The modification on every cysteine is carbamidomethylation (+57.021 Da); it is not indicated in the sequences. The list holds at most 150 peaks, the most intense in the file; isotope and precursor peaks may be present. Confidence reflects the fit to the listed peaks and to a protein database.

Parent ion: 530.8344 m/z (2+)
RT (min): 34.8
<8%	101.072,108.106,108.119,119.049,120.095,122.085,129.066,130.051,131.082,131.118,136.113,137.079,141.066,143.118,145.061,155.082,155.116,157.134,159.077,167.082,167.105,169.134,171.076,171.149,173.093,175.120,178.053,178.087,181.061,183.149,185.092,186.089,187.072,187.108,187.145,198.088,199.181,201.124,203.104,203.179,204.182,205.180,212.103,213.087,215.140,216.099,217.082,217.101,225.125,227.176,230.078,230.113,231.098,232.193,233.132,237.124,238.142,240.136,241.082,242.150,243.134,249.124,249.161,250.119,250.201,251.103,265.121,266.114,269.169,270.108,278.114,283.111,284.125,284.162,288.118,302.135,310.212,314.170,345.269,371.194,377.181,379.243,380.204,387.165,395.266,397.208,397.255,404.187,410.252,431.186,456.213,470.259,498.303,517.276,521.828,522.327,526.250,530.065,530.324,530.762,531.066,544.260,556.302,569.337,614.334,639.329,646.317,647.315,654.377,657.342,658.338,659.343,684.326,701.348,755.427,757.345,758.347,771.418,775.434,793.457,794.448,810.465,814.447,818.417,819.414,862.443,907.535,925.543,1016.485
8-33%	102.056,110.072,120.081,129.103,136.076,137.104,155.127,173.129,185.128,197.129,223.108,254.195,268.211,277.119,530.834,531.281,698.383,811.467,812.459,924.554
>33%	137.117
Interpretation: K[Label:13C(6)15N(2)]LLEATELK[Label:13C(6)15N(2)] (99%)
PTMs: a heavy SILAC label on K1 and a heavy SILAC label on K9 | Molecular formula: C35[13C]12H85N7[15N]4O15 | Calculated monoisotopic mass: 1059.6511 Da | Precursor mass error: +3.0 ppm | Cleavages seen: 8 of 8 | Stretches of unproven order: none
Annotated peaks: 155.127 = y1, 268.211 = y2, 397.255 = y3, 498.303 = y4, 569.337 = y5, 698.383 = y6, 811.467 = y7, 924.554 = y8, 250.201 = b2, 793.457 = b7, 137.117 = y1-H2O, 379.243 = y3-H2O, 794.448 = y7-NH3, 232.193 = b2-H2O, 521.828 = p-H2O^2, 530.834 = p^2, 102.056 = E immonium, 522.327 = p-H2O^2+i

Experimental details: Recorded for this sample: organism: Homo sapiens; hepatitis C virus; strain: Huh7.5; material: cell lysate streptavidin pull-down; extract: biotinylated proteins, streptavidin enrichment, in-gel trypsin digest. The digest was prepared with trypsin. Note that the data were acquired on Q Exactive with HCD fragmentation.